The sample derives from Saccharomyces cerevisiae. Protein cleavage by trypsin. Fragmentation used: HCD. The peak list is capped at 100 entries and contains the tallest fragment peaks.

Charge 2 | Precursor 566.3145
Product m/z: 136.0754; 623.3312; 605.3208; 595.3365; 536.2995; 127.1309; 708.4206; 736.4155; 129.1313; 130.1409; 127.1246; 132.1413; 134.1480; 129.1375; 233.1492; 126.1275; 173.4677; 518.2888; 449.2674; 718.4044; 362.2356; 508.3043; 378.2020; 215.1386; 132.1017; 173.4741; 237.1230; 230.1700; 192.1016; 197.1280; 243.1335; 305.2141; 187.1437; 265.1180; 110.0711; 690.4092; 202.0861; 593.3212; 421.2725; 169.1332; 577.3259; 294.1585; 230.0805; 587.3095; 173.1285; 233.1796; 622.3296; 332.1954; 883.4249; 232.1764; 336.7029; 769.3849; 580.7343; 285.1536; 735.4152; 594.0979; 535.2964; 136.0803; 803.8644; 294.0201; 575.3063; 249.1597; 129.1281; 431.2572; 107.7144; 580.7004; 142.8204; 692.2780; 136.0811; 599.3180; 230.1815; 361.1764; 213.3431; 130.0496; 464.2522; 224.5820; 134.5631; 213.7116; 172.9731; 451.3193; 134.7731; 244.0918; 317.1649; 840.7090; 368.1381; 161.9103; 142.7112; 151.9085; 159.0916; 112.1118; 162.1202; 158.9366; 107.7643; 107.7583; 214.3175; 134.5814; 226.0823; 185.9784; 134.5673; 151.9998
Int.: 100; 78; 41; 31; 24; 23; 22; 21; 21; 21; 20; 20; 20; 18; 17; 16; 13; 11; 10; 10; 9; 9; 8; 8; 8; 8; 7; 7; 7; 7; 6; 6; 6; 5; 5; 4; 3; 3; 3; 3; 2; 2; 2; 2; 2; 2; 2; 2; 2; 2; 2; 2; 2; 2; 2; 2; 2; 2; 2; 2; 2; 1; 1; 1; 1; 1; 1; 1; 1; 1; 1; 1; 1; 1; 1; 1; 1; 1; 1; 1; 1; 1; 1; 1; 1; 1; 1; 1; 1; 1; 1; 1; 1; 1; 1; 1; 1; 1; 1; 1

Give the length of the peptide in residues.
A total of 8 residues.

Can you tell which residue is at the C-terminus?
That is leucine or isoleucine (L/I).

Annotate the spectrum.
132.10 y1; 233.15 y2; 362.24 b1; 449.27 b2; 536.30 b3; 623.33 b4; 736.42 b5; 215.14 y2-H2O; 378.20 y3-H2O; 431.26 b2-H2O; 518.29 b3-H2O; 605.32 b4-H2O; 718.40 b5-H2O; 421.27 a2; 508.30 a3; 595.34 a4; 708.42 a5; 237.12 internal-YT-CO; 265.12 internal-YT; 136.08 imm(Y); 305.21 cleaved tag

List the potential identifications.
(itraq8)-GSSSLYTL (confidence 99%)